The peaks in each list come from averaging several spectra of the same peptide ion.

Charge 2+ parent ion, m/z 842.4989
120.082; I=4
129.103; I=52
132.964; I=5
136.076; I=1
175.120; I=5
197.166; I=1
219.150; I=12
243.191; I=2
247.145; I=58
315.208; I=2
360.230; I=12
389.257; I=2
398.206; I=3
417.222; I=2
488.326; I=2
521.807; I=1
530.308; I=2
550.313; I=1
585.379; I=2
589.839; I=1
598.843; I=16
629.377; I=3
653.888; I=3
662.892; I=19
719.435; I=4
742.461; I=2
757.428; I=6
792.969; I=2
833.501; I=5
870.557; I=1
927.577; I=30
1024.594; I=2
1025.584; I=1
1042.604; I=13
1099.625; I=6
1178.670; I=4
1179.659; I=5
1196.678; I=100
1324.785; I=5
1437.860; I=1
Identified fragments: [(175.120, "y_1+ +R"), (417.222, "y_3+ +NQ"), (530.308, "y_4+ +I"), (629.377, "y_5+ +V"), (742.461, "y_6+ +I"), (870.557, "y_7+ +K"), (927.577, "y_8+ +G"), (1042.604, "y_9+ +N[Deamidated]"), (521.807, "y_9++"), (1099.625, "y_10+ +G"), (550.313, "y_10++"), (1196.678, "y_11+ +P"), (598.843, "y_11++"), (1324.785, "y_12+ +K"), (662.892, "y_12++"), (1437.860, "y_13+ +I"), (719.435, "y_13++"), (792.969, "y_14++ +F"), (247.145, "b_2+ +VF"), (360.230, "b_3+ +I"), (488.326, "b_4+ +K"), (585.379, "b_5+ +P"), (757.428, "b_7+ +GN[Deamidated]"), (1025.584, "y_9-NH3+"), (1179.659, "y_11-NH3+"), (219.150, "a_2+"), (833.501, "precursor-H2O++"), (389.257, "int. FIK"), (398.206, "int. KPGN[Deamidated]"), (120.082, "immonium F")]
Candidate sequences:
  VFIKPGN[Deamidated]GKIVINQR: 0.99
Theoretical neutral mass: 1682.9832 Da
Matched intensity: 82%
From protein: Small ribosomal subunit protein uS9 (rpsI, P0A7X3)
Residues: 19-33
Species: Escherichia coli

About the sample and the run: Material from Escherichia coli was analysed. The fragments were produced by HCD.